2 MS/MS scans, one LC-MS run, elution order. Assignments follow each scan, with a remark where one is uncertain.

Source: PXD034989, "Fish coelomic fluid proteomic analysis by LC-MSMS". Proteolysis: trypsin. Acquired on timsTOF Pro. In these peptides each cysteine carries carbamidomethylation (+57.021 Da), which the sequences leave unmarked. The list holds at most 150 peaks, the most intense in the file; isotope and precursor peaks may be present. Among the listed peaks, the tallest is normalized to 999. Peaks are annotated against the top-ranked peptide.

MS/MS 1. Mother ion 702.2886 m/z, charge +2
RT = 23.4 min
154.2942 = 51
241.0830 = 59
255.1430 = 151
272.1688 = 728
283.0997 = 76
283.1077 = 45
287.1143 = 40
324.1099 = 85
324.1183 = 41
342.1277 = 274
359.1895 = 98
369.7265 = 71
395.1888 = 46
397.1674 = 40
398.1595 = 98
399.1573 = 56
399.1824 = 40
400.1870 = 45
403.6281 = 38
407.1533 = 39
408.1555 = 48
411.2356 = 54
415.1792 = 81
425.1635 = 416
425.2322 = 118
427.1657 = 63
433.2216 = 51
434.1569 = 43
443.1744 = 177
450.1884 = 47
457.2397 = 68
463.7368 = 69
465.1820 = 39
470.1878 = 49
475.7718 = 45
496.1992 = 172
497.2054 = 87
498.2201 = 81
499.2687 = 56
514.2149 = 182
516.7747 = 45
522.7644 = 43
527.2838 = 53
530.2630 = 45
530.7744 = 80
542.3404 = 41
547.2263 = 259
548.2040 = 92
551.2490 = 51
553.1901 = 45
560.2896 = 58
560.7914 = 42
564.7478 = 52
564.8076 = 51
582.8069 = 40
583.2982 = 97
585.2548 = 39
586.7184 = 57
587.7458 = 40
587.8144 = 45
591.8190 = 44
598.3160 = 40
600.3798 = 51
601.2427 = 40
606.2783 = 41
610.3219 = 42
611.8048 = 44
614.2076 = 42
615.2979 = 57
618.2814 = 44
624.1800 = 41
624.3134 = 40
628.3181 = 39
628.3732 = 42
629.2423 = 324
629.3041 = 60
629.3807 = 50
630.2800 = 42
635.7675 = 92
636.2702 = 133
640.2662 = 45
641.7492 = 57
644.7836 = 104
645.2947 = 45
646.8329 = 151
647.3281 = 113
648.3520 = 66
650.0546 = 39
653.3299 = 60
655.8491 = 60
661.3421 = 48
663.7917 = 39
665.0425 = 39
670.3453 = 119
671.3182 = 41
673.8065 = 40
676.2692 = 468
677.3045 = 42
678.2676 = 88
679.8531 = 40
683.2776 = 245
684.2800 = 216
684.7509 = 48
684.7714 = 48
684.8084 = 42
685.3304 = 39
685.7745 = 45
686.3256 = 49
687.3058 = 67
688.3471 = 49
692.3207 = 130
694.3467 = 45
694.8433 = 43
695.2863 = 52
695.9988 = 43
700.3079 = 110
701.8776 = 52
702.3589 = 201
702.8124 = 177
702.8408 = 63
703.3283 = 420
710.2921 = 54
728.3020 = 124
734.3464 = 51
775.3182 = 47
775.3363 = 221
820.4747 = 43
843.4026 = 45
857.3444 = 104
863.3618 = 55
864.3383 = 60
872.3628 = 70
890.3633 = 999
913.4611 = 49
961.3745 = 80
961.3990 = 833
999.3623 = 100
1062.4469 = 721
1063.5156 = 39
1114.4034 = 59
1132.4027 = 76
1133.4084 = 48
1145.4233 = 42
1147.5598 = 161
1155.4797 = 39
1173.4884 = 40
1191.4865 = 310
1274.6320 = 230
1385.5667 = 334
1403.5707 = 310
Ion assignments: 272.17 (y2 +PR) | 547.23 (y4 +CD) | 676.27 (y5 +E) | 775.34 (y6 +V) | 890.36 (y7 +D) | 961.40 (y8 +A) | 1062.45 (y9 +T) | 1191.49 (y10 +E) | 342.13 (b3 +DPE) | 443.17 (b4 +T) | 514.21 (b5 +A) | 629.24 (b6 +D) | 728.30 (b7 +V) | 857.34 (b8 +E) | 1132.40 (b10 +CD) | 255.14 (y2-NH3) | 1173.49 (y10-H2O) | 635.77 (y11-H2O²⁺) | 324.12 (b3-H2O) | 425.16 (b4-H2O) | 496.20 (b5-H2O) | 710.29 (b7-H2O) | 999.36 (b9-H2O) | 1114.40 (b10-H2O) | 415.18 (a4) | 601.24 (a6) | 700.31 (a7) | 1403.57 (parent) | 399.18 (int PETA) | 497.21 (b5-H2O iso1) | 636.27 (y11-H2O²⁺ iso1) | 1133.41 (b10 iso1)
Rank 1: DPETADVECDPR (prob. 99%)
Monoisotopic mass: 1402.5671 Da
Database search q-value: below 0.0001
Residues whose order the peaks leave open: D1-P2, C9-D10, P11-R12

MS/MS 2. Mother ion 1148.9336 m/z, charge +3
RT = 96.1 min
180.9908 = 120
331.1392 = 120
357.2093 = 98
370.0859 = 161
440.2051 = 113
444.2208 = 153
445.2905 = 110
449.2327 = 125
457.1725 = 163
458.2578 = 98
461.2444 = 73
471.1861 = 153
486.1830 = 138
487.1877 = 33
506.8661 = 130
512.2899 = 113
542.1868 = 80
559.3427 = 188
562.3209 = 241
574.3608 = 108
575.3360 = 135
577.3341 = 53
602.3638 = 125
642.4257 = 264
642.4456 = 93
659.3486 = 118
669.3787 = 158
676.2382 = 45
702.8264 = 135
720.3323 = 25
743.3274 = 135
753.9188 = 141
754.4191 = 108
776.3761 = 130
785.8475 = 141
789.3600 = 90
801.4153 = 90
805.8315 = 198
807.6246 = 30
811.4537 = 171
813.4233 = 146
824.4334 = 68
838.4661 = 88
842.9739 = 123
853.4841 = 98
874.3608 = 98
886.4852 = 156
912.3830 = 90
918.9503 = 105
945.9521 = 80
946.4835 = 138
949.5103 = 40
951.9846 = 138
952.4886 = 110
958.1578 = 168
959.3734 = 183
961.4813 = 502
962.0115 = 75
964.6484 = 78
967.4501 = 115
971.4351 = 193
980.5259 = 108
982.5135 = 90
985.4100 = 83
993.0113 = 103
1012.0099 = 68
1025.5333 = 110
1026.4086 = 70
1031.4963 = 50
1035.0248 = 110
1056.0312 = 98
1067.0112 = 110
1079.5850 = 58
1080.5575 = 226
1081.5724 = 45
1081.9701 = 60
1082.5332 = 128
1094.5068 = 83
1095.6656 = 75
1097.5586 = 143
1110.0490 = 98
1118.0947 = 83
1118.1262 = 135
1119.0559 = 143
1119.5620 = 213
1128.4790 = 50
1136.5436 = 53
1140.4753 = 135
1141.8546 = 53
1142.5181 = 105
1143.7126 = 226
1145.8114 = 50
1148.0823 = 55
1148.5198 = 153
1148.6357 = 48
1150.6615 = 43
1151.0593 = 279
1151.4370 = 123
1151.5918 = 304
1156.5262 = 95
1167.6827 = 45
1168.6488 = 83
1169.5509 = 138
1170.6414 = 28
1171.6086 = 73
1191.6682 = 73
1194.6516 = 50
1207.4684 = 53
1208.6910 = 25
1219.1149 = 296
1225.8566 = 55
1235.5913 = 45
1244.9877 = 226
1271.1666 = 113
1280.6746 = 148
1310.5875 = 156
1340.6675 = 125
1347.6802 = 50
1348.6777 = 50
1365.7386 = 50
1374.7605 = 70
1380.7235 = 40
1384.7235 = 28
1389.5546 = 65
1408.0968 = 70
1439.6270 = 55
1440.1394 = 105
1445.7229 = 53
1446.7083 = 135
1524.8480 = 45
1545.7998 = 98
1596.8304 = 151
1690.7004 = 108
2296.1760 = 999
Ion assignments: 461.24 (y3 +QWK) | 1080.56 (y8) | 1280.67 (y10 +SI) | 1119.06 (y20²⁺) | 357.21 (b4) | 982.51 (b11) | 1208.69 (b13 +LI) | 444.22 (y3-NH3) | 951.98 (y17-H2O²⁺) | 1110.05 (y20-H2O²⁺) | 952.49 (y17-H2O²⁺ iso1) | 1119.56 (y20²⁺ iso1)
Rank 1: VSVAPGPSSSLLIQSTPVQDGGSSITEYILQWK (prob. 60%); or none of these (prob. 40%)